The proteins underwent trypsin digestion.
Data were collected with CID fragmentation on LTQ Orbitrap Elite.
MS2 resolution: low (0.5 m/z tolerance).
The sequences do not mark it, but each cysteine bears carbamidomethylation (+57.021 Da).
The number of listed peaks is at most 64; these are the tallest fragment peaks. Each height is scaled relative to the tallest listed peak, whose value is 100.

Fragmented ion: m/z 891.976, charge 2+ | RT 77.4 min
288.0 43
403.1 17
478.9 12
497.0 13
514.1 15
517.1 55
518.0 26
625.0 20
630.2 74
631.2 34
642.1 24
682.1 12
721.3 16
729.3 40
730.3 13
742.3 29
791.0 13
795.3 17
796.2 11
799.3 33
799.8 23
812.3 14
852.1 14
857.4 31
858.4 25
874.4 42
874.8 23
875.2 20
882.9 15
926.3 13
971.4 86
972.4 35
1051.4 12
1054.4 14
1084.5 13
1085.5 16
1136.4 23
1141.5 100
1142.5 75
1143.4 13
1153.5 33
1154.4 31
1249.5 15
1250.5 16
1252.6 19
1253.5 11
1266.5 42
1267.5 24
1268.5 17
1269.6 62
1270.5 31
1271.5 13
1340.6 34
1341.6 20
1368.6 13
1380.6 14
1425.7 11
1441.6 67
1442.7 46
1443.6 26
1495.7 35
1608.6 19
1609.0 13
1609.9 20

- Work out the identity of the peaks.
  [(288.0, "y2"), (403.1, "y3"), (517.1, "y4"), (630.2, "y5"), (729.3, "y6"), (857.4, "y7"), (971.4, "y8"), (1084.5, "y9"), (1141.5, "y10"), (1269.6, "y11"), (1340.6, "y12"), (1441.6, "y13"), (721.3, "y13 2+"), (799.3, "y15 2+"), (514.1, "b6"), (642.1, "b7"), (812.3, "b9"), (926.3, "b10"), (1054.4, "b11"), (1153.5, "b12"), (1266.5, "b13"), (1380.6, "b14"), (1495.7, "b15"), (1608.6, "b16"), (1252.6, "y11-NH3"), (497.0, "b6-NH3"), (682.1, "b8-NH3"), (795.3, "b9-NH3"), (1136.4, "b12-NH3"), (1249.5, "b13-NH3"), (882.9, "precursor-H2O 2+"), (518.0, "y4 isotope"), (631.2, "y5 isotope"), (730.3, "y6 isotope"), (972.4, "y8 isotope"), (1142.5, "y10 isotope"), (1253.5, "y11-NH3 isotope"), (1267.5, "b13 isotope"), (1270.5, "y11 isotope"), (1341.6, "y12 isotope"), (1442.7, "y13 isotope")]

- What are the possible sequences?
  NAGVTAQGLNQVINDIR
Confidence in the match: 99%

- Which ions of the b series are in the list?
  b6, b7, b9, b10, b11, b12, b13, b14, b15 and b16.

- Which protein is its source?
  Chaperone protein ClpB (clpB, A0A154ILN6, Rhizobium leguminosarum), residues 129 to 145; it is shared, with other genes numbering 1.